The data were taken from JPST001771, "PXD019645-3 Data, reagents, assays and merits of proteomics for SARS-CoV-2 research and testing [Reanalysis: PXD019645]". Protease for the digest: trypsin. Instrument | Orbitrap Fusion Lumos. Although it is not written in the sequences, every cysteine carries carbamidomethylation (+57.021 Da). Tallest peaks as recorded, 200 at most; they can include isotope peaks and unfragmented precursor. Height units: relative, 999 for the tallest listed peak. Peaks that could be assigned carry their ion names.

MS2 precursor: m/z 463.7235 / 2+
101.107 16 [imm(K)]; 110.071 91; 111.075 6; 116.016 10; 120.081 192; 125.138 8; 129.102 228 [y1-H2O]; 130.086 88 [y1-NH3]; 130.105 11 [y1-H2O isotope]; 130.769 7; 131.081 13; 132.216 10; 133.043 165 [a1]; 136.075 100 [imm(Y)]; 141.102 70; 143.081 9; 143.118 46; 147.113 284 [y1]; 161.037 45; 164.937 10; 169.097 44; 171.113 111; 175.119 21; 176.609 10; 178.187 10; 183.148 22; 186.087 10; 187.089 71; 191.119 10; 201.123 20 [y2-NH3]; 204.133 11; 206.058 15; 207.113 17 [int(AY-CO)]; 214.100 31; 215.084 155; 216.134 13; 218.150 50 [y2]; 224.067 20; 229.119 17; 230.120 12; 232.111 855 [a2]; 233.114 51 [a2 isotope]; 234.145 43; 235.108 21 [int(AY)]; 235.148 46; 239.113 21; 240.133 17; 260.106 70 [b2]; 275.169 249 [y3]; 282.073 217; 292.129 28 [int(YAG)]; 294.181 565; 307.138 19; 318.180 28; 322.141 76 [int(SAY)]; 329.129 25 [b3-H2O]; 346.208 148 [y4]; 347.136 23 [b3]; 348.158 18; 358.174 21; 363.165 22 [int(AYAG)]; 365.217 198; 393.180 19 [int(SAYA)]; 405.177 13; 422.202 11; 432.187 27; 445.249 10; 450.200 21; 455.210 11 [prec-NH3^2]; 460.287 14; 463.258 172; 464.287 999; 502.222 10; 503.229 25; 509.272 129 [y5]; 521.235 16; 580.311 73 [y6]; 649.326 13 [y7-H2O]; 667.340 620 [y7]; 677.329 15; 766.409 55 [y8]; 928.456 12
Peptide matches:
* CVSAYAGAK [99%]
Formula: C39H63N11O13S
Monoisotopic mass: 925.4328 Da
Error: -0.3 ppm
Explained intensity: 49%
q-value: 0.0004